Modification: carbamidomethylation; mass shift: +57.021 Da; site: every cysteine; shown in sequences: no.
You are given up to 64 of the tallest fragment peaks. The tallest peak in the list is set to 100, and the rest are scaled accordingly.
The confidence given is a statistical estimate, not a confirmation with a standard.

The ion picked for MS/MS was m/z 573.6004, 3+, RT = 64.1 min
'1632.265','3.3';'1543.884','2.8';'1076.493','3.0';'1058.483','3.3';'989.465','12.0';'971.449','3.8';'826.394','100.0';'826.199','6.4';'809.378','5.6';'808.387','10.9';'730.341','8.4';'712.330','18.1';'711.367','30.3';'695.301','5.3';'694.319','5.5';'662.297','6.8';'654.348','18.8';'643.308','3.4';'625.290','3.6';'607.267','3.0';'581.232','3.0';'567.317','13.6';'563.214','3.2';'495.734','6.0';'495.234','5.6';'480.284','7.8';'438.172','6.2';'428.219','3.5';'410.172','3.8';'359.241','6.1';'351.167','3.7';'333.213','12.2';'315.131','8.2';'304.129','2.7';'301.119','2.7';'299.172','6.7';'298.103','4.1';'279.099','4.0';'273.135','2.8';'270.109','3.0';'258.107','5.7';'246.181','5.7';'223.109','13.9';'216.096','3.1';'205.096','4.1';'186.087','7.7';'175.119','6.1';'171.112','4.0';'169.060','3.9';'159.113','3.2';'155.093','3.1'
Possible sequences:
* LGQESAGSYN[Deamidated]GSSFSVK [99%]
Calculated mass: 1717.7795 Da
Precursor error: -0.1 ppm
Bond coverage: 12 of 16
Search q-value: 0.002
Taxon: Ramazzottius varieornatus
Observed mass: 1717.779 Da
Residues the ladder does not order: L1-G2, S5-G7, V16-K17
Interpreted peaks:
171.112	b2+
186.087	internal-GQ
246.181	y2+
258.107	internal-QE
279.099	internal-YN[Deamidated]
299.172	b3+
315.131	internal-GQE
333.213	y3+
428.219	b4+
480.284	y4+
495.234	y9++
495.734	y9++ iso1
567.317	y5+
625.290	b7-H2O+
643.308	b7+
654.348	y6+
711.367	y7+
712.330	b8-H2O+
730.341	b8+
808.387	y8-H2O+
809.378	y8-NH3+
826.394	y8+
971.449	y9-H2O+
989.465	y9+
1058.483	y10-H2O+
1076.493	y10+

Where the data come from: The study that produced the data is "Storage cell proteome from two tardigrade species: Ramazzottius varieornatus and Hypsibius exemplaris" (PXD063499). Organisms in this study: Ramazzottius varieornatus and Hypsibius exemplaris. Two tardigrade species with different desiccation tolerance were compared by proteomics of their isolated storage cells, aiming to identify protein differences that could explain the tolerance disparity. Storage cells were isolated from starved adult animals of each species. Experimental condition: material: storage cells; treatment: starved 48 h. The protease used was trypsin. MS/MS on Orbitrap Exploris 480, fragmentation by HCD.